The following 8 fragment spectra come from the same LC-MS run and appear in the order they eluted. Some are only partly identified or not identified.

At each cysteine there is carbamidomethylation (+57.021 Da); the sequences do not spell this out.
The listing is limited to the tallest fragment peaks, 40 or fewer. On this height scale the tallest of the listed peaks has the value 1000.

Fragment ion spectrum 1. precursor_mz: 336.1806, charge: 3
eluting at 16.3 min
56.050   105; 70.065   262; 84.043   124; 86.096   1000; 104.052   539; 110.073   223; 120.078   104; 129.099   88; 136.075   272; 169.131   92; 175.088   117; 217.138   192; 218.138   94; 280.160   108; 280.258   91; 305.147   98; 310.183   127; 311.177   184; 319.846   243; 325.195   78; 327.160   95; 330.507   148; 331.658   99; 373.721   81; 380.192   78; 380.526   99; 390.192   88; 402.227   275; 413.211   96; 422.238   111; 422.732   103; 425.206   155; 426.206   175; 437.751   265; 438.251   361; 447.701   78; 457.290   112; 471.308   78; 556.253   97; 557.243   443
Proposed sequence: MAGQFAKPR picked at isotope +1
Confidence in the match: uncertain
Assignments: y4 471.308, y6++ 373.721, y7++ 402.227, y8++ 437.751, a2 175.088, imm. P 70.065, imm. M 104.052, y8++ M+1 438.251

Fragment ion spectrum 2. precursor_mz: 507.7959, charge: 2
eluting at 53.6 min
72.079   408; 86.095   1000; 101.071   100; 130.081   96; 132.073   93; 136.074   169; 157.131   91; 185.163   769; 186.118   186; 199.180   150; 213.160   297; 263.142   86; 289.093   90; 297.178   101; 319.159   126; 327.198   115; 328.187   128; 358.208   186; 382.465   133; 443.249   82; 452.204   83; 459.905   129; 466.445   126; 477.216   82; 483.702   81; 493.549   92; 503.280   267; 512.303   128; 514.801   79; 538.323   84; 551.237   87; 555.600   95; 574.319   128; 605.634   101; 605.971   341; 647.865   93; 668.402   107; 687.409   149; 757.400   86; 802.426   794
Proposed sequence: LVDLALAS(+27.99)GK
Confidence in the match: probable
PTMs: formylation on S8 | Calculated mass: 1013.5757 Da | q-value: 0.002
Assignments: y3 319.159, y5 503.280, y6 574.319, y7 687.409, y8 802.426, b2 213.160, b3 328.187, b5 512.303, a2 185.163, imm. V 72.079, imm. L/I 86.095

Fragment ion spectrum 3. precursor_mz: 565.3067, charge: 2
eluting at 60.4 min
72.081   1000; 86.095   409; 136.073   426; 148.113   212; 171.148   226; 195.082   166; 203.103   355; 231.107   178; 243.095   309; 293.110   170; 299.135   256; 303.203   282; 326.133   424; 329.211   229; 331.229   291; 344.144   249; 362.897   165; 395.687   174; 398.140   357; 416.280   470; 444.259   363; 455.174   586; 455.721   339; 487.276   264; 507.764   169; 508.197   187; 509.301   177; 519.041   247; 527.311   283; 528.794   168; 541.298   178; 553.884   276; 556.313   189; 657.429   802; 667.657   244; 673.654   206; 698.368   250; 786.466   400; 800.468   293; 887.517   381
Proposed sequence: (+27.99)-DVTELQIGVK
Confidence in the match: probable
PTMs: formylation on the N-terminus | Calculated mass: 1128.6027 Da | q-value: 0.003
Assignments: y3 303.203, y4 416.280, y6 657.429, y7 786.466, y8 887.517, y8++ 444.259, b2 243.095, b3 344.144, y5-NH3 527.311, b3-H2O 326.133, b4-H2O 455.174, parent-H2O++ 556.313, imm. V 72.081, imm. L/I 86.095

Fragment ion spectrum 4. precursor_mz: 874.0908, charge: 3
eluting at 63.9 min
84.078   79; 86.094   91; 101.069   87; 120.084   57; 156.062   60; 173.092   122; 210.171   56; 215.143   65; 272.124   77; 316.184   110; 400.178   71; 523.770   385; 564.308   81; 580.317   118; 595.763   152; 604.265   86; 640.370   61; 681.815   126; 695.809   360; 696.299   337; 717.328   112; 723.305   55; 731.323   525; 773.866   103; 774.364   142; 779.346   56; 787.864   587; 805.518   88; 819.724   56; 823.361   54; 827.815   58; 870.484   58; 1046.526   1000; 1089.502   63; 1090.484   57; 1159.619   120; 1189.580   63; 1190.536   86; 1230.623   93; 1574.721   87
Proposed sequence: CMAHQCNAICDISKVRTLVSTR
Confidence in the match: outside chance
Assignments: y21++ 1230.623, imm. L/I 86.094, imm. Q 101.069

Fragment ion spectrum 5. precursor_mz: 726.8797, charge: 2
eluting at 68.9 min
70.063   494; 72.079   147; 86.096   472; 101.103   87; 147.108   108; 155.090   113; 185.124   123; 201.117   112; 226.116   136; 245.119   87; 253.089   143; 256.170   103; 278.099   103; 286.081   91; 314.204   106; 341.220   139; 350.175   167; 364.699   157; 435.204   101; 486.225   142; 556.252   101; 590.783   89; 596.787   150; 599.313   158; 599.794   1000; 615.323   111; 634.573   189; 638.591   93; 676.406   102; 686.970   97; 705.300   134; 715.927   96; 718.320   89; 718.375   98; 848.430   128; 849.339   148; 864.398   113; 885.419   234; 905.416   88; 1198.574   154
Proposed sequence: (+27.99)-LLPTGNMVLHDSK
Confidence in the match: outside chance
Assignments: y4 486.225, y5 599.313, y11 1198.574, y11++ 599.794, y11-H2O++ 590.783, parent-NH3++ 718.375, imm. P 70.063, imm. V 72.079, imm. L/I 86.096

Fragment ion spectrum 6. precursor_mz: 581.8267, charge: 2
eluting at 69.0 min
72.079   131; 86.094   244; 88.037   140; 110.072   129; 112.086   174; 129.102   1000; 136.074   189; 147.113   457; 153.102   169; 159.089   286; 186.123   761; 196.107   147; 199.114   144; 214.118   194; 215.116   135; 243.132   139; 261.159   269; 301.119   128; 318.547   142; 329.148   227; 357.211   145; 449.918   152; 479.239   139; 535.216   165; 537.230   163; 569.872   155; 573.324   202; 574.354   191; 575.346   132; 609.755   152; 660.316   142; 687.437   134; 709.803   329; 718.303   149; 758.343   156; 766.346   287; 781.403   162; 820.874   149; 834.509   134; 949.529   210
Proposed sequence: (+27.99)-GKDFLSIINK
Confidence in the match: probable
PTMs: formylation on the N-terminus | Calculated mass: 1161.6394 Da | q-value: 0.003
Assignments: y1 147.113, y2 261.159, y5 574.354, y6 687.437, y7 834.509, y8 949.529, b2 214.118, b3 329.148, y1-H2O 129.102, y3-NH3 357.211, b2-H2O 196.107, a2 186.123, parent-NH3++ 573.324, imm. L/I 86.094

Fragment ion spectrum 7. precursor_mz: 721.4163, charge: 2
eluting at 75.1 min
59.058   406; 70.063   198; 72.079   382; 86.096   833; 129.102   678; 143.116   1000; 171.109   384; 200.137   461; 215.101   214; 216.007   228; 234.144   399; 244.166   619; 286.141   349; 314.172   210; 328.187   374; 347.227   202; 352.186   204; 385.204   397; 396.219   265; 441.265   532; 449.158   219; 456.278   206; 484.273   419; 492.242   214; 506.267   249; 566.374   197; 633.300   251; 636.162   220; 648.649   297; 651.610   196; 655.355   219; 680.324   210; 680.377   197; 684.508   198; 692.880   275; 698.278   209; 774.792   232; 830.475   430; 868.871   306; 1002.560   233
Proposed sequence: AVDVVANELIAISK
Confidence in the match: favoured
Assignments: y2 234.144, y3 347.227, b3 286.141, b4 385.204, b5 484.273, y1-H2O 129.102, a2 143.116, a5 456.278, internal VDV 314.172, imm. V 72.079, imm. L/I 86.096

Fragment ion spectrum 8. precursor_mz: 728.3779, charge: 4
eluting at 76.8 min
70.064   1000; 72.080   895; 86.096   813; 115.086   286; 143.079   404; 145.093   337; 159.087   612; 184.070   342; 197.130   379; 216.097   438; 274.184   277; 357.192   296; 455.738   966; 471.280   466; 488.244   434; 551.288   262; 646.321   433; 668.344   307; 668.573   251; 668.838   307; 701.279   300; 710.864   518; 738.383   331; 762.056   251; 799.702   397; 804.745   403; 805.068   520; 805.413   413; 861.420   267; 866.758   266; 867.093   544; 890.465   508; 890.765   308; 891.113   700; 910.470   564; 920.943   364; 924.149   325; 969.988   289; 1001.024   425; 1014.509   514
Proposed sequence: AAVAWEAGKPLVIEEVEVAPPQANEVR and a potassium ion in place of a proton (+37.956 Da), position not fixed by the fragments
Confidence in the match: uncertain
Assignments: y2 274.184, y8 910.470, y8++ 455.738, y22+++ 804.745, y23+++ 866.758, y24+++ 890.465, b19++ 1001.024, y13-NH3++ 710.864, a2 115.086, internal VAW 357.192, imm. P 70.064, imm. V 72.080, imm. L/I 86.096, y23+++ M+1 867.093

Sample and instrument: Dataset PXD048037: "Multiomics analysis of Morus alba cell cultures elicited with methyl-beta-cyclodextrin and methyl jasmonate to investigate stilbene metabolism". The sample was sourced from Morus alba. The sample: material: suspension culture cells; extract: total protein, phenol extraction, tryptic digest; time: 48 h. Digestion protease: trypsin. Acquisition: CID on 6550 iFunnel Q-TOF LC/MS.